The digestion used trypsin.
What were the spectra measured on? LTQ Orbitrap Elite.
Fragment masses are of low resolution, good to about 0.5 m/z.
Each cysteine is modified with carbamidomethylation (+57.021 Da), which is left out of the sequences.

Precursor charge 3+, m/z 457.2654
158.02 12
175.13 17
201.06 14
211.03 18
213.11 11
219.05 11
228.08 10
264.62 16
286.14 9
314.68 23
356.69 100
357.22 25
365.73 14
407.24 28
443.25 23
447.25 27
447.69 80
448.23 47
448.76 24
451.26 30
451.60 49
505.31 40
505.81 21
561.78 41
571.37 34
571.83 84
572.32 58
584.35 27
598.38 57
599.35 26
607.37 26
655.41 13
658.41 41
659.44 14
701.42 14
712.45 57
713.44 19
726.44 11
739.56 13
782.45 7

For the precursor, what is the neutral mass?
The neutral mass is 1368.774 Da, from (m/z − 1.00728) × 3.

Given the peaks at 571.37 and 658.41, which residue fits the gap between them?
Here the gap is 87.04, a match for serine (S) with its residue mass of 87.03.

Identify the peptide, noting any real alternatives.
ARAGSIRSPLWR
Certainty: high, 99%

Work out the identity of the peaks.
[(356.69, "b7++"), (571.83, "y10++"), (712.45, "b7"), (598.38, "b11++"), (451.60, "prec-H2O+++"), (658.41, "y5"), (505.31, "b10++"), (571.37, "y4"), (443.25, "b5"), (713.44, "b7 isotope"), (175.13, "y1"), (659.44, "y5 isotope"), (228.08, "b2"), (782.45, "b8-NH3")]

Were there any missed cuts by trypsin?
The sequence shows 2: after R2 and R7.

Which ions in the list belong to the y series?
y1, y4, y5 and y10.

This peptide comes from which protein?
Large ribosomal subunit protein uL4 (rplD, A0A1E7YR25), residues 67 to 78.

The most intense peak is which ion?
That's b7++ at m/z 356.69, in other words the first 7 residues (ARAGSIR), charge 2+.